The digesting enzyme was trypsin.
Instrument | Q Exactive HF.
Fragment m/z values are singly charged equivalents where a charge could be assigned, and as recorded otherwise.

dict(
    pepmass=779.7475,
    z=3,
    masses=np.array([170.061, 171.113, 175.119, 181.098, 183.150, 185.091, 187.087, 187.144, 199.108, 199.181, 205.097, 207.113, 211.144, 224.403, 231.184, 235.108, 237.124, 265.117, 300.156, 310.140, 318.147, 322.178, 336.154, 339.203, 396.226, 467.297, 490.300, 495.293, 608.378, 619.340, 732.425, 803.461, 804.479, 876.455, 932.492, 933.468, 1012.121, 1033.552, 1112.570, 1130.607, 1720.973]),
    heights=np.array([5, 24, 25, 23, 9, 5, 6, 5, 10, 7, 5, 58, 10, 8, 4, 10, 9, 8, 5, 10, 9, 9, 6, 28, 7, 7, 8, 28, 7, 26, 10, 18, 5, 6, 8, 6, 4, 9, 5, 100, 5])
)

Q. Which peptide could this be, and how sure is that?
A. SFTYTPLQGVIPTEALETTIR - near certain, 99%

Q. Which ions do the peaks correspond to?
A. y1 = 175.119; y4 = 490.300; y5 = 619.340; y6 = 732.425; y7 = 803.461; y9 = 1033.552; y10 = 1130.607; b2 = 235.108; b3 = 336.154; b3-H2O = 318.147; a2 = 207.113; int. TP-CO = 171.113; int. TP-H2O = 181.098; int. PL-CO = 183.150; int. TP = 199.108; int. PL = 211.144; int. TY-CO = 237.124; int. TY = 265.117; int. PLQ = 339.203; int. PLQG = 396.226; int. PLQGV = 495.293; int. PLQGVI = 608.378

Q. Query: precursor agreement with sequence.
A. The deviation from the calculated m/z of 779.7494 is -2.4 ppm.